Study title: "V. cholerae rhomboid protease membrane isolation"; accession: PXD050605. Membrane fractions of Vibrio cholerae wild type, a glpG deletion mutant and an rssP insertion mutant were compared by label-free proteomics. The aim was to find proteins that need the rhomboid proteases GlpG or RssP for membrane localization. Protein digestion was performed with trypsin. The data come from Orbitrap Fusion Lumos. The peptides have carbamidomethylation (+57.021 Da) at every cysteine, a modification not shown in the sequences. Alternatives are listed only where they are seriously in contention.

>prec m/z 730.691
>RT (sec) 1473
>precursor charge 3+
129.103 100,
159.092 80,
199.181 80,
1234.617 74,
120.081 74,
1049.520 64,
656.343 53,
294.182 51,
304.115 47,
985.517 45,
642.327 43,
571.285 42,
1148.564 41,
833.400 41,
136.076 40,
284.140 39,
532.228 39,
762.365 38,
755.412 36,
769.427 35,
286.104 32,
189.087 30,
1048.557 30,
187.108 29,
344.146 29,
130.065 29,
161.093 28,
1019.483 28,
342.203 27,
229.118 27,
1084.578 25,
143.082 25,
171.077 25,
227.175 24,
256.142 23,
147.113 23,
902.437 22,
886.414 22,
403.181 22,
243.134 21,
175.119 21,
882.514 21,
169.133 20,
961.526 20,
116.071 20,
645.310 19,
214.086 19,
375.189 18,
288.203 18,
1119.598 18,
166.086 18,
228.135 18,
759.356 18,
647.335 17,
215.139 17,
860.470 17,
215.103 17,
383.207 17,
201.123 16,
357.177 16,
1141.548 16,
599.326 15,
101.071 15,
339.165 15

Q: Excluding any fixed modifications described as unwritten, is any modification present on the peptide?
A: Yes, specifically oxidation on M12.

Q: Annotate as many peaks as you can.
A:
166.086	y1
294.182	y2
571.285	y5
642.327	y6
755.412	y7
902.437	y8
1049.520	y9
1148.564	y10
189.087	b2
304.115	b3
403.181	b4
532.228	b5
645.310	b6
759.356	b7
1141.548	b10
985.517	y9-CH4SO
1084.578	y10-CH4SO
171.077	b2-H2O
286.104	b3-H2O
161.093	a2
375.189	a4
339.165	int. EIN-H2O
344.146	int. DVE
357.177	int. EIN
383.207	int. PWV
120.081	imm F
136.076	imm Y
159.092	imm W

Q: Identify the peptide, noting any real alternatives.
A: STDVEINPWVFM[Oxidation]IAGGYKF [99%]
Likely interfering peptide: LIDASTAEIVETAK, charge 2, m/z 730.89; its peaks: y1 147.113, b2 227.175, b3 342.203, y8 860.470, y9 961.526, y10 1048.557, y11 1119.598, y12 1234.617